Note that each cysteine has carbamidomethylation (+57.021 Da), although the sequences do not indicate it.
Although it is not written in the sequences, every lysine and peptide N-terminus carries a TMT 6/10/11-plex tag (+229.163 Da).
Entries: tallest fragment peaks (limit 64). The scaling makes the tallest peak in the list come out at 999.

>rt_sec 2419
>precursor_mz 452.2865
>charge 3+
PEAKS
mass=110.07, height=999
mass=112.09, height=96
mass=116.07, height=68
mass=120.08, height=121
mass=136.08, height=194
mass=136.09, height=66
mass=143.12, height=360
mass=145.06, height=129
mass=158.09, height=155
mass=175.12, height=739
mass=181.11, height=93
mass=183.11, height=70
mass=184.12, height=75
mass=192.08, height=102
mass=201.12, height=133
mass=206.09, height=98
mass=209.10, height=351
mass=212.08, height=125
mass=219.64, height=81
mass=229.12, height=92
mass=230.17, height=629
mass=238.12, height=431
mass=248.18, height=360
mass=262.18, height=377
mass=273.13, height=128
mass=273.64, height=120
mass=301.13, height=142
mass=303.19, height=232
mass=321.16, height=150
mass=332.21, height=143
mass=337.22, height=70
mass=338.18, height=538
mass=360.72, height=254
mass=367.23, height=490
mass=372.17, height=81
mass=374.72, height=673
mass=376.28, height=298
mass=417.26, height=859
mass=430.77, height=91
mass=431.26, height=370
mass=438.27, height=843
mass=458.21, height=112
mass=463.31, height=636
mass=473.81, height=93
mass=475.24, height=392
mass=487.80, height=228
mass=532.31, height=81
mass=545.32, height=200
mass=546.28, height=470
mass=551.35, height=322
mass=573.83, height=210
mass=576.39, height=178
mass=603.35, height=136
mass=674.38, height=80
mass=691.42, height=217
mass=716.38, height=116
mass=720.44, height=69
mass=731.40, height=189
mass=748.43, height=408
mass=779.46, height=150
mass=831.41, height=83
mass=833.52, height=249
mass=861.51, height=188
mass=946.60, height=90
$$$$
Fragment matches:
- 376.28: y1
- 463.31: y2
- 576.39: y3
- 691.42: y4
- 367.23: b1
- 184.12: b1^2+
- 438.27: b2
- 219.64: b2^2+
- 551.35: b3
- 779.46: b5
- 110.07: imm(H)
- 230.17: whole tag
Rank 1: HAILDLSK - 99%
PTMs: only the fixed ones
Theoretical neutral mass: 1353.8386 Da
Mass error: -0.7 ppm
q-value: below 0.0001
Taxon: Synechococcus elongatus
Residues whose order the peaks leave open: none

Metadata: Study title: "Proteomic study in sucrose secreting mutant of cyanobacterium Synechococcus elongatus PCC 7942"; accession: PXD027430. Species: Synechococcus elongatus PCC 7942 = FACHB-805. The sample: strain: PCC 7942. enzyme=trypsin. What were the spectra measured on? Q Exactive HF.